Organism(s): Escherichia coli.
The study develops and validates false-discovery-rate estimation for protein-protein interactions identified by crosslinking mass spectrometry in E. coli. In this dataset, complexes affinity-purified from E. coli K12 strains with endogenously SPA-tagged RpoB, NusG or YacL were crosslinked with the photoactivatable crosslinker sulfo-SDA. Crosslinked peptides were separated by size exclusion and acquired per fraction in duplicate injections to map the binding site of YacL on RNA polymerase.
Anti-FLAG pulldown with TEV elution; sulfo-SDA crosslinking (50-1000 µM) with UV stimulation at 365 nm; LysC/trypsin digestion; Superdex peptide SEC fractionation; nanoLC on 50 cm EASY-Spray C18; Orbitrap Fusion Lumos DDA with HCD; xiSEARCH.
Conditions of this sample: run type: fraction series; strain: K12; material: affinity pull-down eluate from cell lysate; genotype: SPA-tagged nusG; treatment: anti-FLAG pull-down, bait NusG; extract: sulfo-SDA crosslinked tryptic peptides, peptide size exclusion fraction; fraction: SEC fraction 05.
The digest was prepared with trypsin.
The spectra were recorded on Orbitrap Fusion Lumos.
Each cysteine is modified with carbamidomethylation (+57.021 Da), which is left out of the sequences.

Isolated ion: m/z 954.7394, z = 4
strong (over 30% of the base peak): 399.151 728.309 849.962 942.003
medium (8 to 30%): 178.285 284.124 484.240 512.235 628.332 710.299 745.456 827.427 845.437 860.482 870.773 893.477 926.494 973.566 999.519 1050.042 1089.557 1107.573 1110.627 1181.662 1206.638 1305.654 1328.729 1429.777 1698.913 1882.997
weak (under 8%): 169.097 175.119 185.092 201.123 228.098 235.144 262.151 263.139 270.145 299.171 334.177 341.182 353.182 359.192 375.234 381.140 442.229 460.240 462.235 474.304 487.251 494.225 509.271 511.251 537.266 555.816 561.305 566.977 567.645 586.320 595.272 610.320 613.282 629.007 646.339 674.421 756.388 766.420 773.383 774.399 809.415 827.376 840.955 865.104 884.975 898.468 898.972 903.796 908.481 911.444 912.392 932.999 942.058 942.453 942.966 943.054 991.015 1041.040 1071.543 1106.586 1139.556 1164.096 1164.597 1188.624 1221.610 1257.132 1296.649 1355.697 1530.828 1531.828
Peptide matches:
* TGSITSVQAVYVPADDLTDPSPATTFAHLDATVVLSR, firm
Modifications: none | Formula: C168H267N43O58 | Calculated mass: 3814.9265 Da | Precursor error: +0.5 ppm | Share of listed intensity explained: 78% | Protein: ATP synthase subunit beta (atpD, P0ABB6) | Taxon: Escherichia coli | Neutral mass: 3814.928 Da
Explained peaks: 169.097 [PA internal], 175.119 [y1], 185.092 [PS internal], 201.123 [SI internal], 228.098 [b3-H2O], 235.144 [VY-CO internal], 262.151 [y2], 263.139 [VY internal], 270.145 [PAT internal], 284.124 [PAD internal], 299.171 [VQA internal], 334.177 [AVY internal], 341.182 [b4-H2O], 353.182 [PSPA internal], 359.192 [b4], 375.234 [y3], 399.151 [PADD internal], 442.229 [b5-H2O], 460.240 [b5], 462.235 [QAVY internal], 474.304 [y4], 512.235 [PADDL internal], 555.816 [y10^2], 566.977 [y16^3], 613.282 [PADDLT internal], 628.332 [y18^3], 646.339 [b7], 674.421 [y6], 745.456 [y7], 756.388 [b8-H2O], 774.399 [b8], 827.427 [b9-H2O], 840.955 [y16-H2O^2], 845.437 [b9], 849.962 [y16^2], 860.482 [y8], 870.773 [y25^3], 893.477 [y17^2], 903.796 [y26^3], 926.494 [b10-H2O], 932.999 [y18-H2O^2], 942.003 [y18^2], 973.566 [y9], 999.519 [y19^2], 1041.040 [y20-H2O^2], 1050.042 [y20^2], 1089.557 [b11-H2O], 1106.586 [y21^2], 1107.573 [b11], 1110.627 [y10], 1164.096 [y22^2], 1164.597 [y22^2 13C], 1181.662 [y11], 1188.624 [b12-H2O], 1206.638 [b12], 1221.610 [y23^2], 1257.132 [y24^2], 1296.649 [y25-H2O^2], 1305.654 [y25^2], 1328.729 [y12], 1429.777 [y13], 1530.828 [y14], 1531.828 [y14 13C], 1698.913 [y16], 1882.997 [y18]